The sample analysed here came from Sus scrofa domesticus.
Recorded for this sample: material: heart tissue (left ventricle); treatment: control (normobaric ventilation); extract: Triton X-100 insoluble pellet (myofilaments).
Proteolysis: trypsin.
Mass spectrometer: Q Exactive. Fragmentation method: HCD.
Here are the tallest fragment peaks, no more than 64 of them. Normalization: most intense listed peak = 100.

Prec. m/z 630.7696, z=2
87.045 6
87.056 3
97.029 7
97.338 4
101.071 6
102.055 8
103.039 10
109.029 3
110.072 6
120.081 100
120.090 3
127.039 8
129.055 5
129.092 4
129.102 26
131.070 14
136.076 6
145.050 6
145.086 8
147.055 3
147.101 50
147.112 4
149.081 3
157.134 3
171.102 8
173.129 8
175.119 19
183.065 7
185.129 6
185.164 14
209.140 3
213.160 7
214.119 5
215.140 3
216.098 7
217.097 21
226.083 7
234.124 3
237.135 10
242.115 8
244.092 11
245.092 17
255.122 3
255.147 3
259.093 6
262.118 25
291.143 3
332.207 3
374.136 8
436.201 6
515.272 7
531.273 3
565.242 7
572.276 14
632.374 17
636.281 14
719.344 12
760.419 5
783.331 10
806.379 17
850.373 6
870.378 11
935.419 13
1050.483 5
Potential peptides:
1. FNESFAEM[Oxidation]NR | near certain
Chemical formula: C53H77N15O19S | Calculated monoisotopic mass: 1259.5241 Da | Share of listed intensity explained: 43% | Bond coverage: 7 of 9 | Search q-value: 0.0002
Annotation: 87.056 imm N, 102.055 imm E, 120.081 imm F, 175.119 y1, 234.124 a2, 245.092 b2-NH3, 262.118 b2, 374.136 b3-NH3, 436.201 y3, 565.242 y4, 572.276 y5-CH4SO, 636.281 y5, 719.344 y6-CH4SO, 783.331 y6, 806.379 y7-CH4SO, 870.378 y7, 935.419 y8-CH4SO